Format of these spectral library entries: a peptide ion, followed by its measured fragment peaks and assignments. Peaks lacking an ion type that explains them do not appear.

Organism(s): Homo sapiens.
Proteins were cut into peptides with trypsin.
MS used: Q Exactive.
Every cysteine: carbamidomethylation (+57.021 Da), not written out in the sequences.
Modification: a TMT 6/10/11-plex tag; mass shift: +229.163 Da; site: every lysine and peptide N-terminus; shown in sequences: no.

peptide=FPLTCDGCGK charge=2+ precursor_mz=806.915
183.149 (77) [int(PL-CO)]
211.144 (51) [int(PL)]
230.170 (1000) [tag ion]
262.085 (12) [int(TC)]
276.065 (13) [int(CD)]
294.180 (17) [int(PLT-H2O)]
312.192 (22) [int(PLT)]
349.244 (235) [a1]
376.275 (57) [y1]
377.111 (16) [int(TCD)]
377.239 (211) [b1]
433.297 (91) [y2]
474.291 (41) [b2]
559.379 (20) [a3]
587.250 (23) [int(PLTCD)]
587.375 (23) [b3]
593.327 (37) [y3]
650.349 (204) [y4]
688.424 (19) [b4]
765.376 (50) [y5]
925.405 (65) [y6]
963.479 (29) [b6]
1026.453 (71) [y7]
1139.534 (22) [y8]
1236.592 (99) [y9]
How sure: secure

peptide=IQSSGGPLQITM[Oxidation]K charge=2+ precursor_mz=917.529
230.170 (1000) [tag ion]
268.165 (28) [int(GPL)]
315.260 (240) [a1]
339.202 (79) [int(PLQ)]
343.255 (292) [b1]
376.277 (102) [y1]
443.317 (40) [a2]
459.314 (74) [y2-CH4SO]
471.314 (120) [b2]
540.331 (40) [b3-H2O]
558.346 (69) [b3]
560.360 (107) [y3-CH4SO]
617.385 (41) [a4]
645.378 (73) [b4]
673.447 (57) [y4-CH4SO]
702.400 (87) [b5]
731.425 (57) [a6]
759.422 (206) [b6]
885.537 (34) [precursor-CH4SO(2+)]
941.565 (108) [a8]
969.559 (114) [b8]
1097.618 (119) [b9]
How sure: secure

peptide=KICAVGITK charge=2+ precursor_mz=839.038
230.170 (1000) [tag ion]
376.277 (249) [y1]
477.324 (197) [y2]
559.431 (44) [a1]
587.428 (396) [b1]
647.432 (187) [y4]
746.494 (45) [y5]
817.532 (162) [y6]
1087.679 (76) [b6]
How sure: secure